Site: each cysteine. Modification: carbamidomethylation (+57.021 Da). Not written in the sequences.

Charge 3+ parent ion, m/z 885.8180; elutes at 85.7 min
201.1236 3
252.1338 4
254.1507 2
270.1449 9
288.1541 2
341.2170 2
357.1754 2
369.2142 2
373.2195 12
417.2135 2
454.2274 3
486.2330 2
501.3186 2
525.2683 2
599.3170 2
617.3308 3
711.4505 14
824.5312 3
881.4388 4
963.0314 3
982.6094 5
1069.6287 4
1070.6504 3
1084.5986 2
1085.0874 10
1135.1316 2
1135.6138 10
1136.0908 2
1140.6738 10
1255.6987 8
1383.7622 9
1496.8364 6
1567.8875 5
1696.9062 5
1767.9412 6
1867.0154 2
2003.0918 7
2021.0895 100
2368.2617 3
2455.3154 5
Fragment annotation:
373.2195  y3
501.3186  y4
711.4505  y6
824.5312  y7
982.6094  y9
1069.6287  y10
1140.6738  y11
1255.6987  y12
1383.7622  y13
1496.8364  y14
1567.8875  y15
1696.9062  y16
1767.9412  y17
1867.0154  y18
2021.0895  y20
1084.5986  y21++
1135.1316  y22++
2368.2617  y23
2455.3154  y24
201.1236  b2
288.1541  b3
2003.0918  y20-H2O
270.1449  b3-H2O
369.2142  b4-H2O
617.3308  b6-H2O
254.1507  int(PGV)
357.1754  int(LQD)
454.2274  int(PGVAE)
525.2683  int(PGVAEA)
First choice: LSSVTFPGVAEALQDASGTLPLKPTR, 99%
Formula: C118H195N31O38; Calculated mass: 2654.4279 Da; Matched intensity: 84%; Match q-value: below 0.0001; Species: Sordaria macrospora; Residues the ladder does not order: L1-S2, P7-G8, G18-T19, P21-L22, P24-R26

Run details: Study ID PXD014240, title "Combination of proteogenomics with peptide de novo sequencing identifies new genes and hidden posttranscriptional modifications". The origin of the sample is Sordaria macrospora. Recorded for this sample: strain: R19027 (wild type); genotype: wild type; genome: PRJNA391581; material: mycelium; time: 7 days; medium: BMM liquid medium; method: trypsin digestion, pH 8. The protein sample was treated with trypsin for digestion.